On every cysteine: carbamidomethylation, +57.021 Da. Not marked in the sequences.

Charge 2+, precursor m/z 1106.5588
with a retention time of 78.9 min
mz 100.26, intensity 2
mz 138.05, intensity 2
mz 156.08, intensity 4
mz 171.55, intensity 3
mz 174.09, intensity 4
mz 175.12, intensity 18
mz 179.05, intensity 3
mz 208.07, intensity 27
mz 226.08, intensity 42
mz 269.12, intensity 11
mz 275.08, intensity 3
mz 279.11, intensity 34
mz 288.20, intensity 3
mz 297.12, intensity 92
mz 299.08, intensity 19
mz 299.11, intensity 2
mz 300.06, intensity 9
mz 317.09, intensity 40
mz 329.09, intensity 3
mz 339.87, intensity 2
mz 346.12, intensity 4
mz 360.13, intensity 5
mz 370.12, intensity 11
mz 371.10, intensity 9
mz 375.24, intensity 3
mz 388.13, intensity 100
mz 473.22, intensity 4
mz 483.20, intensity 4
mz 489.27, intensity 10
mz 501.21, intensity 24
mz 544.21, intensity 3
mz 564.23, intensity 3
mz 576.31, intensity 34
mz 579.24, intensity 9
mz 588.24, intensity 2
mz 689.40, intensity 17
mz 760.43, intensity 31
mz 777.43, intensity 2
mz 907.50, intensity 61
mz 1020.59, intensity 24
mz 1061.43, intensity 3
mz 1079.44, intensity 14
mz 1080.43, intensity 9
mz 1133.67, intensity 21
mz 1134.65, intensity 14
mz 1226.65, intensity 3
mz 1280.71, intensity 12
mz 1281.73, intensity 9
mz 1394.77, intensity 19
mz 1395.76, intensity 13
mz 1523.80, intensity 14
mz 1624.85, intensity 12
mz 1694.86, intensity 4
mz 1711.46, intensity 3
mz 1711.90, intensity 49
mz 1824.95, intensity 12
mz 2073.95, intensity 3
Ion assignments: 175.12 -> y1; 288.20 -> y2; 299.08 -> b2-H2O; 300.06 -> b2-NH3; 317.09 -> b2; 360.13 -> a3; 370.12 -> b3-H2O; 371.10 -> b3-NH3; 375.24 -> y3; 388.13 -> b3; 473.22 -> a4; 483.20 -> b4-H2O; 489.27 -> y4; 501.21 -> b4; 576.31 -> y5; 588.24 -> b5; 689.40 -> y6; 760.43 -> y7; 907.50 -> y8; 1020.59 -> y9; 1061.43 -> b9-H2O; 1079.44 -> b9; 1133.67 -> y10; 1394.77 -> y12; 1523.80 -> y13; 1624.85 -> y14; 1694.86 -> y15-NH3; 1711.90 -> y15; 1824.95 -> y16
Peptide call: (+42.01)-NCAISTENFLIFALSNSLR (confidence 0.80)
Measured neutral mass: 2211.103 Da

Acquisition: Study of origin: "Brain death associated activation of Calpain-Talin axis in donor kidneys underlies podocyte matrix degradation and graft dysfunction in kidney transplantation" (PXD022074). The sample comes from Homo sapiens. Recorded for this sample: run type: fraction series; material: kidney cortex biopsy, pooled; fraction: gel slice 01. Proteins were cut into peptides with trypsin. Run on Q Exactive HF.